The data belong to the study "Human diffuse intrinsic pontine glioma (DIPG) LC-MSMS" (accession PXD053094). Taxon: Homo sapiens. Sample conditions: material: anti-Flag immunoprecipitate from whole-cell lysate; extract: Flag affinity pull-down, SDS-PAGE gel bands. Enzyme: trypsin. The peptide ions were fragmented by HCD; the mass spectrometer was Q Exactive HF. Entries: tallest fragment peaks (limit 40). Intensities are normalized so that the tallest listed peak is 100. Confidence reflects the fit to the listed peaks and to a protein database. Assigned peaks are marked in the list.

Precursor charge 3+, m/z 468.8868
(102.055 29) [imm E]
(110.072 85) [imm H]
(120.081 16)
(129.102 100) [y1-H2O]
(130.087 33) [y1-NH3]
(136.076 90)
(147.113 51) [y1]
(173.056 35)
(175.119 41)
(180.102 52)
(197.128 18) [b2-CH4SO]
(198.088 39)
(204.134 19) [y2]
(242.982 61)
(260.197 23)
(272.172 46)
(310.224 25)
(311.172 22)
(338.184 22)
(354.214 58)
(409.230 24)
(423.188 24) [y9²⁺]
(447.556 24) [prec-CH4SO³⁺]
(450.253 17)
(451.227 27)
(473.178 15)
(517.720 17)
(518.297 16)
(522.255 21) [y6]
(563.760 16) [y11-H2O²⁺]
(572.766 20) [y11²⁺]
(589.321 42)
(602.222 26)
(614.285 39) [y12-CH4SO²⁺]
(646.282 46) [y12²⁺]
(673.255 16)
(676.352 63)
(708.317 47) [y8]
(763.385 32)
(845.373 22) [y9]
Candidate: LM(ox)E(cam)LHGEGSSSGK
Reliability: favoured, 65%
Neutral mass: 1403.639 Da